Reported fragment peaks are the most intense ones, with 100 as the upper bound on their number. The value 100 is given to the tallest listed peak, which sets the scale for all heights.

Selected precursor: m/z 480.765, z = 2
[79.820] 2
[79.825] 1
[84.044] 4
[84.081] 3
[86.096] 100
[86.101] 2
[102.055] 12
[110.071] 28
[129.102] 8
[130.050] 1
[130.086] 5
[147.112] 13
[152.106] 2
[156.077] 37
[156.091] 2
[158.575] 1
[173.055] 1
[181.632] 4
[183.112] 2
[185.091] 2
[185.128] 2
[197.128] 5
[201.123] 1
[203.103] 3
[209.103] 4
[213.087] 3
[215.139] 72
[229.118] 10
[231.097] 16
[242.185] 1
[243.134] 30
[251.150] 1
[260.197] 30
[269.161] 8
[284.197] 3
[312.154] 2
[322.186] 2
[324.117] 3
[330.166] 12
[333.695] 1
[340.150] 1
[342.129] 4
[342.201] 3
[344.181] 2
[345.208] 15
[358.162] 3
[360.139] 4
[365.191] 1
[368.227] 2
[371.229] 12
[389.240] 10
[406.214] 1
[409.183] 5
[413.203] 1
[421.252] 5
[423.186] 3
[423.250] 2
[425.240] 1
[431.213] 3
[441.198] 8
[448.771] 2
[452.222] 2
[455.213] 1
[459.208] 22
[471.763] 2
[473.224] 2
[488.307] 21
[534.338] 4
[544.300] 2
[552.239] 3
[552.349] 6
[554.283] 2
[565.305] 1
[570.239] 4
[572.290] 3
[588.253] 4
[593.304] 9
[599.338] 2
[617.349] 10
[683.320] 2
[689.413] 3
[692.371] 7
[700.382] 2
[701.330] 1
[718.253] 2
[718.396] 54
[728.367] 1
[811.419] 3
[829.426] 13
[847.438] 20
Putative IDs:
1. LETEVEIK [very strong, 99%]
Explained intensity: 71% | Backbone bonds with an ion: 7 of 7
Ion assignments: imm(E-H2O) = 84.044; imm(K-NH3) = 84.081; imm(L/I) = 86.096; imm(E) = 102.055; y1-H2O = 129.102; y1-NH3 = 130.086; y1 = 147.112; int EV-CO = 201.123; int ET-CO = 203.103; int ET-H2O = 213.087; a2 = 215.139; int EV = 229.118; int ET = 231.097; y2-H2O = 242.185; b2 = 243.134; y2 = 260.197; int TEV-H2O = 312.154; int TEV = 330.166; int EVE-H2O = 340.150; int ETE-H2O = 342.129; int VEI = 342.201; b3 = 344.181; int EVE = 358.162; int ETE = 360.139; y3-H2O = 371.229; y3 = 389.240; b4-H2O = 455.213; int ETEV = 459.208; p-H2O^2+ = 471.763; b4 = 473.224; y4 = 488.307; a5 = 544.300; b5-H2O = 554.283; b5 = 572.290; y5-H2O = 599.338; y5 = 617.349; b6-H2O = 683.320; y6-H2O = 700.382; b6 = 701.330; y6 = 718.396; y7-H2O = 829.426; y7 = 847.438

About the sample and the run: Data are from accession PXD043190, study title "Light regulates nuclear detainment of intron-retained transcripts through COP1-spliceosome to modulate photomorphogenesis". Sample source (organism): Arabidopsis thaliana. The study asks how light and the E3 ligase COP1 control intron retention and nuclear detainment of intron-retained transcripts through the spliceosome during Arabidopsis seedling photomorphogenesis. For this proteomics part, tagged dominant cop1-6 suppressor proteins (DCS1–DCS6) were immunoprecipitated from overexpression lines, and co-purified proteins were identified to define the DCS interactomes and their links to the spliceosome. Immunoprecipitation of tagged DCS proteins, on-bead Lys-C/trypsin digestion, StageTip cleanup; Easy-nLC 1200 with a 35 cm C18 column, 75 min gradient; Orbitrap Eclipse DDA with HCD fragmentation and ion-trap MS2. Sample conditions: genotype: DCS2 overexpression (YFP tag); treatment: immunoprecipitation bait DCS2 (YFP tag). The protease used was trypsin. The method of fragmentation was HCD.